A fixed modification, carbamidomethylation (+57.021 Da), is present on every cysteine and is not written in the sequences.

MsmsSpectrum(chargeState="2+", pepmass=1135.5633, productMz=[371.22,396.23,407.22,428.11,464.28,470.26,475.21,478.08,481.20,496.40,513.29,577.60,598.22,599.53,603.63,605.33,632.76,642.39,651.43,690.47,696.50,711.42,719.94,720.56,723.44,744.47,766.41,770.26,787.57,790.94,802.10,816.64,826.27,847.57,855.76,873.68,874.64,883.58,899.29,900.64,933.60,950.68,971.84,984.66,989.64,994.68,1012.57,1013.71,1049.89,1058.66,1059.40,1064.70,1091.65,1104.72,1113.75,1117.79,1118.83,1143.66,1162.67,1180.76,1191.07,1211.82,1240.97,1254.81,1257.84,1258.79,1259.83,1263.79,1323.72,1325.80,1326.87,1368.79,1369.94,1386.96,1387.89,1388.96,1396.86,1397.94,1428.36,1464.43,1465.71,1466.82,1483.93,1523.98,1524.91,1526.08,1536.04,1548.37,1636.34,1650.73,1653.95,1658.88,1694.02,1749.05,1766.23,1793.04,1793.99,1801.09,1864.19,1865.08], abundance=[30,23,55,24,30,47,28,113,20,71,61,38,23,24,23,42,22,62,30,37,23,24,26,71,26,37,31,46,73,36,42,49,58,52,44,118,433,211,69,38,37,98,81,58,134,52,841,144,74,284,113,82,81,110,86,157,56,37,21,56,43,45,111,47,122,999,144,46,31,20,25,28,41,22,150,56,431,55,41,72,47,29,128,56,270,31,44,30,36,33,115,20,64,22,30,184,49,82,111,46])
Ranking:
  AAIDVFEHEPATDSPLVAHDK(+8.01) (99%)
Mods: a heavy SILAC label on K21
Formula: C94[13C]6H152N24[15N]2O34
Calculated mass: 2269.1106 Da
Intensity explained: 67%
Cleavages seen: 16 of 20
Source protein: D-3-phosphoglycerate dehydrogenase (serA, A0A0H3KDB7)
Location: 255-275
Neutral mass: 2269.112 Da
Peak annotations:
b4+ 371.22
y3+ 407.22
b5+ 470.26
y5+ 577.60
b6-H2O+ 599.53
y6+ 690.47
y7+ 787.57
y8+ 874.64
b8+ 883.58
y17++ 950.68
a9+ 984.66
y9+ 989.64
b9-H2O+ 994.68
b9+ 1012.57
b9+ 13C 1013.71
b20++ 1058.66
y19++ 1064.70
b10-H2O+ 1091.65
y11-H2O+ 1143.66
b11-H2O+ 1162.67
b11+ 1180.76
y12+ 1258.79
y12+ 13C 1259.83
b12-H2O+ 1263.79
a13+ 1368.79
y13+ 1387.89
y13+ 13C 1388.96
b13+ 1396.86
b13+ 13C 1397.94
b14-H2O+ 1465.71
b14-H2O+ 13C 1466.82
b14+ 1483.93
y14+ 1524.91
y14+ 13C 1526.08
y15+ 1653.95
b16+ 1694.02
b17+ 1793.04
b17+ 13C 1793.99
y16+ 1801.09
b18+ 1864.19
b18+ 13C 1865.08

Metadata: The sample under study is from Staphylococcus aureus subsp. aureus str. Newman. Conditions of this sample: strain: Newman; material: cells; medium: chemically defined medium without methionine; treatment: methionine addition after methionine deprivation; dose: 10 mM methionine. The proteins were cleaved with trypsin. Low-resolution MS/MS; allow 0.5 m/z on fragment masses.